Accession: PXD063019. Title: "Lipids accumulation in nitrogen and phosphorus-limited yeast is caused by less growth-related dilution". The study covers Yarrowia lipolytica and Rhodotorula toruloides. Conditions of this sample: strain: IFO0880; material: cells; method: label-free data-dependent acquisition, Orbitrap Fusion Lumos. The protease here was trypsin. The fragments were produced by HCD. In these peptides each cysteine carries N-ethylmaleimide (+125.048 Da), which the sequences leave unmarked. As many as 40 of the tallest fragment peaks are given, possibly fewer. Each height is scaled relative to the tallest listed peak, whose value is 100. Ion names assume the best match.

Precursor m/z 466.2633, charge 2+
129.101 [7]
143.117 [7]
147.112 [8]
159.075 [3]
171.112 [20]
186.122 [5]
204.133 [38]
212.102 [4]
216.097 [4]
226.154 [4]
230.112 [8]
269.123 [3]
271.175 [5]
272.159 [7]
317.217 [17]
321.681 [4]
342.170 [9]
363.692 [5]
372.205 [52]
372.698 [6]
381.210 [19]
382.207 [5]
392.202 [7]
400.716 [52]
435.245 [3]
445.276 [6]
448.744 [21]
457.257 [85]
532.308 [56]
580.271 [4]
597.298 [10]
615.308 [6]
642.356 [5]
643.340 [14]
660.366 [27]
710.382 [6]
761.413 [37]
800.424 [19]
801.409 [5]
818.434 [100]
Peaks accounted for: y8 = 818.434; parent-H2O++ = 457.257; y5 = 532.308; y7-H2O++ = 372.205; y8-H2O++ = 400.716; y2 = 204.133; y7 = 761.413; y6 = 660.366; b2 = 171.112; y7++ = 381.210; y8-H2O = 800.424; y3 = 317.217; y6-NH3 = 643.340; b6-H2O = 597.298; internal TQ = 230.112; y1 = 147.112; y1-H2O = 129.101; a2 = 143.117; b3 = 272.159; b7-H2O = 710.382; b6 = 615.308; y4 = 445.276; y7-NH3++ = 372.698; y2-H2O = 186.122; y6-H2O = 642.356; y8-NH3 = 801.409; b4-H2O = 382.207; internal TQ-H2O = 212.102; internal QS = 216.097; y6-H2O++ = 321.681; internal GT = 159.075
Call: LGTQSQIGK - 0.99
Intensity explained: 91%
Bonds covered: 8 of 8
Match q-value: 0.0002